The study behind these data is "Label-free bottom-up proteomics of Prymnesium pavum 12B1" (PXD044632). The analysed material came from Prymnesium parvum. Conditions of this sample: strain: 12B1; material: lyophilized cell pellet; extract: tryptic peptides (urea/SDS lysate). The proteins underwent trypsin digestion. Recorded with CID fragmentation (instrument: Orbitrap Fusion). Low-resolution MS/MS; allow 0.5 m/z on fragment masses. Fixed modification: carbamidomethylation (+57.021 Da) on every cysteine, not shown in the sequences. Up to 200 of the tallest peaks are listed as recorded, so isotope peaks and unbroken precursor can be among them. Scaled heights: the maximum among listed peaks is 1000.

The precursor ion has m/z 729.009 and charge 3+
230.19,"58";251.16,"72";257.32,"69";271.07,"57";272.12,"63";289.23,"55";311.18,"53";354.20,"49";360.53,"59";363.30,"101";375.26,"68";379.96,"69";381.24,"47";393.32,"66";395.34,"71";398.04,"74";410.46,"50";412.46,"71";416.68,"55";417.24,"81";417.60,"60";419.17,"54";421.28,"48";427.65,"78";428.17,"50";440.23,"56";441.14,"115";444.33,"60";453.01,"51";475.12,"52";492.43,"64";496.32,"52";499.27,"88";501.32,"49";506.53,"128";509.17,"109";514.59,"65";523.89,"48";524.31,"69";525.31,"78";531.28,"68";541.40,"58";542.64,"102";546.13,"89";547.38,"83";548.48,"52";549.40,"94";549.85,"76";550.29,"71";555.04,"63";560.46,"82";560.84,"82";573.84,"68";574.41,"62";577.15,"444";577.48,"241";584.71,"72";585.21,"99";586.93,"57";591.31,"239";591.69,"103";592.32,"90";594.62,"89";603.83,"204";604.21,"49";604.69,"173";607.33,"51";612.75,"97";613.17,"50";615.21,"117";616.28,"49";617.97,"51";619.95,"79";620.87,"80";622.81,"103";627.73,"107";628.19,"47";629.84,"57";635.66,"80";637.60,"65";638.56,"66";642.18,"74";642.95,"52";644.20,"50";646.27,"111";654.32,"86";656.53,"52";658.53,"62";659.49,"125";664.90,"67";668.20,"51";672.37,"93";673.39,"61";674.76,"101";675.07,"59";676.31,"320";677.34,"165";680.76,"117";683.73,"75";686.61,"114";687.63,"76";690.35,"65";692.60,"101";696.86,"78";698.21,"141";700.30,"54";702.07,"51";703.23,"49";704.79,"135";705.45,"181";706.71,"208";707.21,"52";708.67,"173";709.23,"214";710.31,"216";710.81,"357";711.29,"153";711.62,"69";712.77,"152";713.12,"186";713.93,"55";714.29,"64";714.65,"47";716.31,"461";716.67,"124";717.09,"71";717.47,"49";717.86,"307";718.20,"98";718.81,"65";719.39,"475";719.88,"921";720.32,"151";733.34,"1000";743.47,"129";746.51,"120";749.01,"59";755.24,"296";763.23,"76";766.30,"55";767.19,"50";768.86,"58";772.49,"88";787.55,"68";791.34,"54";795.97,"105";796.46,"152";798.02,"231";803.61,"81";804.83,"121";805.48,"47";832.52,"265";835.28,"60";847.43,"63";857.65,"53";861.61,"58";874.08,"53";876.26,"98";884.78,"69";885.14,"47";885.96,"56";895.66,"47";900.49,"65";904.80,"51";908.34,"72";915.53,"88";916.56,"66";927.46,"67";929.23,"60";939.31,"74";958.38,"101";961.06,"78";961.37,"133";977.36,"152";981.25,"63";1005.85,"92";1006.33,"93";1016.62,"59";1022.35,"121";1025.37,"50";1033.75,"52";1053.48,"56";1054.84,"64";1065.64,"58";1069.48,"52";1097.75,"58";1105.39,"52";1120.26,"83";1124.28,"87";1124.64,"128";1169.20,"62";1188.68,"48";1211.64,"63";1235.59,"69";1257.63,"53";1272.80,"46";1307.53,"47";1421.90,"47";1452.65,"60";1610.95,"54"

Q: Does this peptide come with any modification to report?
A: No, nothing to report.

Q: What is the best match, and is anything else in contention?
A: LHGIAVGNGCSGTEVGVCGGQR
Conf.: 99%

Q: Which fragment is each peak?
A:
ion	m/z
b(2)	251.16
y(4)	417.24
b(4)	421.28
b(5)	492.43
y(11) 2+	560.46
y(5)	577.15
b(6)	591.31
y(12) 2+ or b(13)-H2O 2+	603.83
b(13) 2+	612.75
y(6)	676.31
y(14) 2+	712.77
y(7)-NH3	716.31
b(15)-H2O 2+	717.86
y(7)	733.34
b(16)-H2O 2+	746.51
b(16) 2+	755.24
b(17)-H2O 2+	795.97
y(16) 2+	798.02
b(17) 2+	804.83
y(8)	832.52
y(9)	961.37
b(21) 2+	1006.33
b(15)	1452.65

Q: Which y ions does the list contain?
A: y4, y5, y6, y7, y8, y9, y11, y14 and y16.